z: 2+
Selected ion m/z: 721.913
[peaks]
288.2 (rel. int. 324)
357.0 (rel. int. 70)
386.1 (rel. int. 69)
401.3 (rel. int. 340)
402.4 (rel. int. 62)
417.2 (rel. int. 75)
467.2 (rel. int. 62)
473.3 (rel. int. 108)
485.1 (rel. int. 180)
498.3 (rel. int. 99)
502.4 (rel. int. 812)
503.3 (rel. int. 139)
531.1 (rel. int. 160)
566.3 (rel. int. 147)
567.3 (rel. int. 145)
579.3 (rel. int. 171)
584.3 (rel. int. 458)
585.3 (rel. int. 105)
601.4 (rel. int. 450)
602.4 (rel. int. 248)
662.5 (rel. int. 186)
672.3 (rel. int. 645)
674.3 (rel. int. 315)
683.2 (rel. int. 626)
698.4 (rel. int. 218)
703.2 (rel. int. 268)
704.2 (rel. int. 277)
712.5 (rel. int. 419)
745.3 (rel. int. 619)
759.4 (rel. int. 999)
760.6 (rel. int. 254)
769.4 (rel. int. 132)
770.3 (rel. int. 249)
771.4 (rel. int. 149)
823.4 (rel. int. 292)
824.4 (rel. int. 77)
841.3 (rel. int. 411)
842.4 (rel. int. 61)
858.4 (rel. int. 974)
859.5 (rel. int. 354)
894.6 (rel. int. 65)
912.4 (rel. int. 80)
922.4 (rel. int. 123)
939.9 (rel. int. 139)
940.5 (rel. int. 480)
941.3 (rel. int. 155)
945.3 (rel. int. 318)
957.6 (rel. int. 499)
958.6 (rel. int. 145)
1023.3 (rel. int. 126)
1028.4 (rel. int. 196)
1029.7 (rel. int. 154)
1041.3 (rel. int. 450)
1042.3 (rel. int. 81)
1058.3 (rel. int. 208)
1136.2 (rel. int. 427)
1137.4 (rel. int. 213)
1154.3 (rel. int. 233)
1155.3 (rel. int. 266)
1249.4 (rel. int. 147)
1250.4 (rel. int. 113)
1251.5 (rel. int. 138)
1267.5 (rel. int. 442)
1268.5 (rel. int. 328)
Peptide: SLAILSLAE(me)NEIR [strong]
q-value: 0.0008
Source protein: Centrosomal protein of 97 kDa (CEP97, Q8IW35)
Residues: 171-183
Species: Homo sapiens
Neutral mass: 1441.811 Da
Interpreted peaks: 288.2 (y2 +IR), 417.2 (y3 +E), 674.3 (y5 +E(me)N), 745.3 (y6 +A), 858.4 (y7 +L), 945.3 (y8 +S), 473.3 (y8++), 498.3 (b5), 585.3 (b6 +S), 698.4 (b7 +L), 769.4 (b8 +A), 912.4 (b9 +E(me)), 894.6 (b9-H2O), 1251.5 (b12-NH3), 712.5 (precursor-H2O++), 859.5 (y7 iso1)

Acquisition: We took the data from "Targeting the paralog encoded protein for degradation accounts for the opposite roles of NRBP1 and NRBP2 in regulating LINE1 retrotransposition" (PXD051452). This sample is of Homo sapiens origin. Sample details: strain: MCF-7; material: cells; extract: immunoprecipitate, in-gel trypsin digest. Proteins were subjected to digestion with trypsin. Fragment tolerance: 0.5 m/z.